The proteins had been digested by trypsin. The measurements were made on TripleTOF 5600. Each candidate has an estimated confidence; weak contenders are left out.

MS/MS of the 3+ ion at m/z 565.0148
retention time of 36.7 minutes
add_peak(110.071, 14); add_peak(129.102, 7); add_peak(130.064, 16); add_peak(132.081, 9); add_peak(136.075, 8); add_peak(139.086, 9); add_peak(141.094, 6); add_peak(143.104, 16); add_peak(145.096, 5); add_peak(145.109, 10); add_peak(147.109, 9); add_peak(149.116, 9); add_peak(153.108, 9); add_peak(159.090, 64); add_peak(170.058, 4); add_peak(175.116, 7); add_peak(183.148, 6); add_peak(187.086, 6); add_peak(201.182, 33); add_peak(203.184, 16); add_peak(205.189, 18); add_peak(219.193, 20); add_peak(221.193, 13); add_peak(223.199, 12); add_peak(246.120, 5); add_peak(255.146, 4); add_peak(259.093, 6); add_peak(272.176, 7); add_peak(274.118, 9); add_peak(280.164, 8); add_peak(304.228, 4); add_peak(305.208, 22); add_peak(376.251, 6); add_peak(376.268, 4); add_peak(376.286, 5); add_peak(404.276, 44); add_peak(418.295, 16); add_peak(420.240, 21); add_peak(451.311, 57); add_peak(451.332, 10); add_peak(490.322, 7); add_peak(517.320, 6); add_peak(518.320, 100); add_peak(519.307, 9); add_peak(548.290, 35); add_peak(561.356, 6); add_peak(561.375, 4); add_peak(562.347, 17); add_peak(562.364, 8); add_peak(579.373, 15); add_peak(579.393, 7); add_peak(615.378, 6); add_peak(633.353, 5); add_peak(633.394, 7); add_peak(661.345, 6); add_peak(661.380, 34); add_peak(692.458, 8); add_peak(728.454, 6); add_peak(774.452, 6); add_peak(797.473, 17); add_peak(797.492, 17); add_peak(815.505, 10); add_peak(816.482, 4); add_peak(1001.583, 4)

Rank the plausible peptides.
{"[iTRAQ8plex]-VNPLSWIQK[iTRAQ8plex]": "firm"}

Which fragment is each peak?
451.311 → y1 +K[iTRAQ8plex]
579.373 → y2 +Q
692.458 → y3 +I
404.276 → b1 +[iTRAQ8plex]-V
518.320 → b2 +N
615.378 → b3 +P
728.454 → b4 +L
815.505 → b5 +S
1001.583 → b6 +W
562.347 → y2-NH3
797.492 → b5-H2O
376.286 → a1
490.322 → a2
246.120 → SW-CO internal
274.118 → SW internal
159.090 → imm. W

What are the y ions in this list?
y1, y2 and y3.